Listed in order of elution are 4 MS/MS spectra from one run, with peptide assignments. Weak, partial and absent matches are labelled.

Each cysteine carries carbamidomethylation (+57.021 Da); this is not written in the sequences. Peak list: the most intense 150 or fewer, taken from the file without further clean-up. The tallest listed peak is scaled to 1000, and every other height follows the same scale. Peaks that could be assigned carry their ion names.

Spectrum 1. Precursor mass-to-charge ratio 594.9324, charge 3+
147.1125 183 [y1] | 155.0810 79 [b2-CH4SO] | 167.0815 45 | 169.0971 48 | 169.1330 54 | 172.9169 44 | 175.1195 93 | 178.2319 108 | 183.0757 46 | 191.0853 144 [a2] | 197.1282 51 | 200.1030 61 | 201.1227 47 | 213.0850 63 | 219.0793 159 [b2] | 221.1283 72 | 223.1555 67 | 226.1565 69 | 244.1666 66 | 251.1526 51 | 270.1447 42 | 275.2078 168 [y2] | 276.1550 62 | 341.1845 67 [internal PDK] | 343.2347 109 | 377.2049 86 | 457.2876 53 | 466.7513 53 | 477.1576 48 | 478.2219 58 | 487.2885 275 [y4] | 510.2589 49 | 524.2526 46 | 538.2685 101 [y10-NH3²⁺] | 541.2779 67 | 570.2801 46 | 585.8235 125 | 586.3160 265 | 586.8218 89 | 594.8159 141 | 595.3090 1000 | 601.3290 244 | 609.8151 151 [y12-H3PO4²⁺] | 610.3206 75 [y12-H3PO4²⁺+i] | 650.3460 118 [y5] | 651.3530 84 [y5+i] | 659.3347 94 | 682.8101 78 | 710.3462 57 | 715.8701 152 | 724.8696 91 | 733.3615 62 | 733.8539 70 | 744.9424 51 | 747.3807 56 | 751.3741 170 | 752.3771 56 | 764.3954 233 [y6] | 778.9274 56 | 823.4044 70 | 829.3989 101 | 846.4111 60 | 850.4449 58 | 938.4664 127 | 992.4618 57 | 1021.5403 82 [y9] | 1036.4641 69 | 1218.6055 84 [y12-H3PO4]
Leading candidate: M[Oxidation]ATFGS[Phospho]AGSINYPDKK
Confidence: high, 90%
Close rivals: M[Oxidation]ATFGSAGS[Phospho]INYPDKK (very low, 5%)

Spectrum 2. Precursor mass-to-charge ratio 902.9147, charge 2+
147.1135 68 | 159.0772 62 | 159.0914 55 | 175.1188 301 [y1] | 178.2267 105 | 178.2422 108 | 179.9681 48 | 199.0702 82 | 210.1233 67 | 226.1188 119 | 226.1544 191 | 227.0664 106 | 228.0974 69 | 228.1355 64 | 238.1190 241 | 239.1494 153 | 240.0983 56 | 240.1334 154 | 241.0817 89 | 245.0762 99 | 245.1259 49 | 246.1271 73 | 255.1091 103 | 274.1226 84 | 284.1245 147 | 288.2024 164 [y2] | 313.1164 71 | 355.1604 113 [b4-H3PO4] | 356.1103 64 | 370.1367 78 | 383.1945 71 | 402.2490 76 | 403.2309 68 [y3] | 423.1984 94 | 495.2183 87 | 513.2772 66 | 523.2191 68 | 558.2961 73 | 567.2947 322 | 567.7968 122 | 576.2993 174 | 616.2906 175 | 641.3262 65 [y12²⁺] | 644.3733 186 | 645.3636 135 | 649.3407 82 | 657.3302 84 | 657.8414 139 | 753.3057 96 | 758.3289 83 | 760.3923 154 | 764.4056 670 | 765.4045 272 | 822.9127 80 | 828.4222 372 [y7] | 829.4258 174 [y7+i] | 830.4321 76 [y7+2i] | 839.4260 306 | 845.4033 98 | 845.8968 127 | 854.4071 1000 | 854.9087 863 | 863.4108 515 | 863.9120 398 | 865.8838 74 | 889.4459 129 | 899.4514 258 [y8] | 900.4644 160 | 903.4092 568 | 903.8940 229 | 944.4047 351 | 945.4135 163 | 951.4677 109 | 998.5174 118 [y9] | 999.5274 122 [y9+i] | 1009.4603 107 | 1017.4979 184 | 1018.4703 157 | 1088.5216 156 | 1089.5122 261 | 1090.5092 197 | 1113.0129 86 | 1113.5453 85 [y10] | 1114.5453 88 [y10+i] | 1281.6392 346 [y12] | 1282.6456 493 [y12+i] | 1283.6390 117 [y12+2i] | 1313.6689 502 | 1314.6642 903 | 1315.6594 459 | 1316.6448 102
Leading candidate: STS[Phospho]PAPADVAPAQEDLR
Confidence: low, 45%
Close rivals: S[Phospho]TSPAPADVAPAQEDLR (very low, 35%); ST[Phospho]SPAPADVAPAQEDLR (very low, 10%)

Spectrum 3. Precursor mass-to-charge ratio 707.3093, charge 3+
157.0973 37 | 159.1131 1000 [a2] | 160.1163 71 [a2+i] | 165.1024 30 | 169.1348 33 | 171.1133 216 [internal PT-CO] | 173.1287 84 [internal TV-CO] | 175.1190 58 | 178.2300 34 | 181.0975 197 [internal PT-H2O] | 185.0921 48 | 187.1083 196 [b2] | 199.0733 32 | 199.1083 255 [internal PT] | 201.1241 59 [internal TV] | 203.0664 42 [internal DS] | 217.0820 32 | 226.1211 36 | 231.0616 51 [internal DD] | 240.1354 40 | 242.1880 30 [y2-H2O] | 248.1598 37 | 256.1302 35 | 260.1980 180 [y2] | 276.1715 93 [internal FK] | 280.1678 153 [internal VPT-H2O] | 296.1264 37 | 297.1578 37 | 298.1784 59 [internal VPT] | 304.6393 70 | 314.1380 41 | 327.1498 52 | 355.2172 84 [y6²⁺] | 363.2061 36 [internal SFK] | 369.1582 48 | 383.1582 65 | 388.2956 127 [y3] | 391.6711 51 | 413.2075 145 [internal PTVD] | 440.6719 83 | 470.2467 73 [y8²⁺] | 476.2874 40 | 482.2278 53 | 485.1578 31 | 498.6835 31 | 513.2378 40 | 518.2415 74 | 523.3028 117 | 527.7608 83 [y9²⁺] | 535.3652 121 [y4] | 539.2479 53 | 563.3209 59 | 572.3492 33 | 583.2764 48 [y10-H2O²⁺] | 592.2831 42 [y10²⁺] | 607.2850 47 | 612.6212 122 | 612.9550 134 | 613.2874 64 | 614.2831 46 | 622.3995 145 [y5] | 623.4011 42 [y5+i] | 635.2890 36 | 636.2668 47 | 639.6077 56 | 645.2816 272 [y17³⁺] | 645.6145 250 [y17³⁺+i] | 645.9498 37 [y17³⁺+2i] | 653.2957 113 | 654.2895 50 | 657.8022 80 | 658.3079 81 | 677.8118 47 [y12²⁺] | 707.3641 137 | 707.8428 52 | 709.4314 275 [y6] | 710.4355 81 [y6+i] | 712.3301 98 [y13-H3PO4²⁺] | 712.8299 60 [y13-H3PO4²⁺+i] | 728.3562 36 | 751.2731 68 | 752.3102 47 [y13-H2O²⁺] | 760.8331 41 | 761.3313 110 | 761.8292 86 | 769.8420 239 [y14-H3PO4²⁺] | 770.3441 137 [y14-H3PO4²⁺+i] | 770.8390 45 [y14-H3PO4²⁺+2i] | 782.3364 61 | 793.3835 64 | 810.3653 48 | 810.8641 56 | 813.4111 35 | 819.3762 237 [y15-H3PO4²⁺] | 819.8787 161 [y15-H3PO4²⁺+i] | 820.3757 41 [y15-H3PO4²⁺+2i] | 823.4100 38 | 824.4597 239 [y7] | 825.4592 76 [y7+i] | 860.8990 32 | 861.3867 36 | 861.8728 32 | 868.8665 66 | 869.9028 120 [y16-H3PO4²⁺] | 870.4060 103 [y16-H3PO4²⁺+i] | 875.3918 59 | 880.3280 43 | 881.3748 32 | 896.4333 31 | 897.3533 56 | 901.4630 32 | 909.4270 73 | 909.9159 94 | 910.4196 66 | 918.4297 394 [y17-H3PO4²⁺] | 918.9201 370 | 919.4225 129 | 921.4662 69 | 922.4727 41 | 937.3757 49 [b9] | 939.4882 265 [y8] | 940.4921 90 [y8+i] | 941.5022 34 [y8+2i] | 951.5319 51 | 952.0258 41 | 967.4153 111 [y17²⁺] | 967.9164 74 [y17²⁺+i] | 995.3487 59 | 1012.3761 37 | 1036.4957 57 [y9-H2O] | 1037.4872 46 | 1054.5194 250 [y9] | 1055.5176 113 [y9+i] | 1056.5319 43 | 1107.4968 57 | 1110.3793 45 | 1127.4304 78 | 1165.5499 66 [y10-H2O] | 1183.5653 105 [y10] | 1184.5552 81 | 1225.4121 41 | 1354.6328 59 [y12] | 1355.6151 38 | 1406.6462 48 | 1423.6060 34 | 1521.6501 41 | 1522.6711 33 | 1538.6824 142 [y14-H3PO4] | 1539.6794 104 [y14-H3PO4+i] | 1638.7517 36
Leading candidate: SVPTVDS[Phospho]GNEDDDSSFKIK
Confidence: very high, 99%
Close rivals: -

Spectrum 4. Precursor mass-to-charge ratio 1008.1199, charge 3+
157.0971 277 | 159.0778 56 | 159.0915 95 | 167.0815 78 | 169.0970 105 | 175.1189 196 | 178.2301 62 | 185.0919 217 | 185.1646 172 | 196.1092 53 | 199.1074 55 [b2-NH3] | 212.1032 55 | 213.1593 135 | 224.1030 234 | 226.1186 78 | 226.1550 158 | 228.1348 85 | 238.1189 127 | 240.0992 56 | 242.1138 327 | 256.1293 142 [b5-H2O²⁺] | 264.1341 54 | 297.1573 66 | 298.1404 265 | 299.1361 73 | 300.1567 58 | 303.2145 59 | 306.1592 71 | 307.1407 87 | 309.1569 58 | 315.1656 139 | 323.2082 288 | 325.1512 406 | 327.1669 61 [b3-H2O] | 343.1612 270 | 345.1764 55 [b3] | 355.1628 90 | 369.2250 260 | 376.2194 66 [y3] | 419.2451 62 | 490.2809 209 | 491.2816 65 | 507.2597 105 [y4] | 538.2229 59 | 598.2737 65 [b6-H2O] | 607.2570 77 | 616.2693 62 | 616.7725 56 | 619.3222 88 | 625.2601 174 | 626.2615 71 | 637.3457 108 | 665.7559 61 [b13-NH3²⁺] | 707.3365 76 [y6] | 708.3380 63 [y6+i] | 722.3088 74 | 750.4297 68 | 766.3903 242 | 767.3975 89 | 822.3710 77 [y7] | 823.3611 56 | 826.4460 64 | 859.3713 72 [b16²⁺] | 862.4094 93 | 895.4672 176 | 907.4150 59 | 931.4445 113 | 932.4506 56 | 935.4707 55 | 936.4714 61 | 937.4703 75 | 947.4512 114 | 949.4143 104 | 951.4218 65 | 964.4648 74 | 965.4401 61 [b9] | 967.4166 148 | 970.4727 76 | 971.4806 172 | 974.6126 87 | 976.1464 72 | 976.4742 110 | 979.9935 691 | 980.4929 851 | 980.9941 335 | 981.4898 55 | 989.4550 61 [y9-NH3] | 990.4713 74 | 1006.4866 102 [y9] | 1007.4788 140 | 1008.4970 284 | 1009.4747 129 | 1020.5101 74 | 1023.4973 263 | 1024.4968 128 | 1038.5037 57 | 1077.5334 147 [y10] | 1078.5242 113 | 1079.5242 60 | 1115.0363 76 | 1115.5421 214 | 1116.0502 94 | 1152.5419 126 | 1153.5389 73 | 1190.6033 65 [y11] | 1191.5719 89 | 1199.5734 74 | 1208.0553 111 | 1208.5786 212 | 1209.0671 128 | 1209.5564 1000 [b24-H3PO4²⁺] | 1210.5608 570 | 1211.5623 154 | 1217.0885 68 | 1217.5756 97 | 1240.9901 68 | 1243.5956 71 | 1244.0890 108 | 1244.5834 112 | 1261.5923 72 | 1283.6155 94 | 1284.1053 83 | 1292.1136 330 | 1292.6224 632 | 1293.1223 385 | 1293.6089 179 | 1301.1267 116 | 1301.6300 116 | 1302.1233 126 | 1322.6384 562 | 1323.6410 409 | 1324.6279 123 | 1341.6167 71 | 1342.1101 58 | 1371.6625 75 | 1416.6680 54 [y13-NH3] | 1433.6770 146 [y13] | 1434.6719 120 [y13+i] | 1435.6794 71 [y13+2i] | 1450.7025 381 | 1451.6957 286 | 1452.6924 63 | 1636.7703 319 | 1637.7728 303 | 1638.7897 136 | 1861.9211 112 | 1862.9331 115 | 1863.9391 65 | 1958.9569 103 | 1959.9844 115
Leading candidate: KSEPSSPDHGSS[Phospho]AIEQDLAALDAEMTQK
Confidence: very low, 25%
Close rivals: KSEPSSPDHGS[Phospho]SAIEQDLAALDAEMTQK (very low, 20%); KSEPSS[Phospho]PDHGSSAIEQDLAALDAEMTQK (very low, 20%); KS[Phospho]EPSSPDHGSSAIEQDLAALDAEMTQK (very low, 15%)

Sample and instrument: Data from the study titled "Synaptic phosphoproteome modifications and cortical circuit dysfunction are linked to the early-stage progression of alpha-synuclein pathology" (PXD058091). The sample material stems from Mus musculus. Protease used: trypsin. Precursors were fragmented using HCD; instrument: Orbitrap Fusion Lumos.